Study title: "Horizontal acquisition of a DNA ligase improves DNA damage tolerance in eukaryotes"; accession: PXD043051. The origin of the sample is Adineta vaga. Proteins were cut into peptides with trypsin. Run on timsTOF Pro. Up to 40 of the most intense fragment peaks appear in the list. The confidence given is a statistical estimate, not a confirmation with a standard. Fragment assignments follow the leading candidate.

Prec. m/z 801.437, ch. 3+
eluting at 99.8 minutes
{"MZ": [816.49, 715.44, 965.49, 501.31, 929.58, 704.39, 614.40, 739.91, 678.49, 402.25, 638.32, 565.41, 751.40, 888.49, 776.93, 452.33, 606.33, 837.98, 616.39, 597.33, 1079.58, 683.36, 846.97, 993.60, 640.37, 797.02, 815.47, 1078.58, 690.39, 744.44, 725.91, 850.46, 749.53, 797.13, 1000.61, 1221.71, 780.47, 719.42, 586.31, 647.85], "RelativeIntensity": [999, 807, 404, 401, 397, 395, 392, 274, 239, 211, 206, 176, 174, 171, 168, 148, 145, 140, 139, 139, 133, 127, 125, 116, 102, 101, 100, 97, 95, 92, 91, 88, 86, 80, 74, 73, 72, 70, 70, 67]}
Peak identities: {"b5": 586.31, "b11-H2O^2": 597.33, "b11^2": 606.33, "y5": 638.32, "b13^2": 719.42, "y6": 751.40, "b14^2": 776.93, "y7": 850.46, "y8": 965.49, "y9": 1078.58}
Proposed peptides:
#1 ETLELKPAIESLLDVLNTFEK [0.90]
Mods: none
Calculated monoisotopic mass: 2401.2992 Da
Matched intensity: 20%
Cleavages seen: 7 of 20
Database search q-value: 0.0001
Residues whose order the peaks leave open: E1-L5, K6-S11, N17-K21